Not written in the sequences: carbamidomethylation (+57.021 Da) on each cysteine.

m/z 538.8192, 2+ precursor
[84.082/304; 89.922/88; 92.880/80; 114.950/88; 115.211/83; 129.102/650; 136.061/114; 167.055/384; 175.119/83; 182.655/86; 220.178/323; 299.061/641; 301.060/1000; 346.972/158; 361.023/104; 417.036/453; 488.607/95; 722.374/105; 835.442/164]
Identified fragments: -
Call: not identified
Observed mass: 1075.624 Da

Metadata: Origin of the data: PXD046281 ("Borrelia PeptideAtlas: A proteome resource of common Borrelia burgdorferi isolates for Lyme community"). Species: Borreliella burgdorferi. Conditions of this sample: strain: B31-5A4; method: Q Exactive.